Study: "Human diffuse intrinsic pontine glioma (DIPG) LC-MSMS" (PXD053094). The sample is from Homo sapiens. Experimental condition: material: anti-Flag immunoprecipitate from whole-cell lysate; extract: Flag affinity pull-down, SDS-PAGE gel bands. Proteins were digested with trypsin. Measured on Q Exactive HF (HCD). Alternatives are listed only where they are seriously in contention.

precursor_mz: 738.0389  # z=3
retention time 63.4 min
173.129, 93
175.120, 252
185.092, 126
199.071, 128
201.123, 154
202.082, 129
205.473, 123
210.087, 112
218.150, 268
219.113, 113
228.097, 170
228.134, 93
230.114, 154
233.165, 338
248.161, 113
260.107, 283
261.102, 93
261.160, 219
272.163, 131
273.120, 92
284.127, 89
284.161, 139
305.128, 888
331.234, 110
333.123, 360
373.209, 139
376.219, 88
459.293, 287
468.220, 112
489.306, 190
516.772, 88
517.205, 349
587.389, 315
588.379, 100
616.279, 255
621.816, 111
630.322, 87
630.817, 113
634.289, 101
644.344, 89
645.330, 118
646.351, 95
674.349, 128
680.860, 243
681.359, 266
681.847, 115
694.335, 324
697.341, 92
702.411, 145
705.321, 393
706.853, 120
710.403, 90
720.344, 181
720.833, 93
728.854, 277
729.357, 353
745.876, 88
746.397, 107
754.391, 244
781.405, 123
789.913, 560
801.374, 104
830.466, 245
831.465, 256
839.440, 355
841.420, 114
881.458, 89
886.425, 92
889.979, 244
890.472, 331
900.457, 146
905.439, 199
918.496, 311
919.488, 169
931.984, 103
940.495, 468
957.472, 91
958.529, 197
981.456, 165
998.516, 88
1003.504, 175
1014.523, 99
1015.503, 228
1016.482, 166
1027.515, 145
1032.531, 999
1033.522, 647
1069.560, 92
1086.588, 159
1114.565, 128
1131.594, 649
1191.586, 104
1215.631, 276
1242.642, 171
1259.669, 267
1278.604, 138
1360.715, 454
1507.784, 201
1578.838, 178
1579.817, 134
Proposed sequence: [+57.0215]-TC[+71.0371]TTVAFTQVNSEDKGALAK, probability 45%
What each peak is:
218.150  y2
331.234  y3
459.293  y5
587.389  y6
702.411  y7
831.465  y8
918.496  y9
1032.531  y10
516.772  y10++
1131.594  y11
1259.669  y12
630.322  y12++
1360.715  y13
680.860  y13++
1507.784  y14
754.391  y14++
1578.838  y15
789.913  y15++
839.440  y16++
889.979  y17++
940.495  y18++
1027.515  y19++
333.123  b2
634.289  b5
705.321  b6
201.123  y2-NH3
1014.523  y10-H2O
1015.503  y10-NH3
1114.565  y11-NH3
1242.642  y12-NH3
621.816  y12-NH3++
745.876  y14-NH3++
781.405  y15-NH3++
881.458  y17-NH3++
931.984  y18-NH3++
517.205  b4-H2O
616.279  b5-H2O
305.128  a2
202.082  NS internal
219.113  AF internal
228.134  QV internal
230.114  TQ internal
272.163  TVA internal
373.209  TTVA internal
681.359  y13++ iso1
890.472  y17++ iso1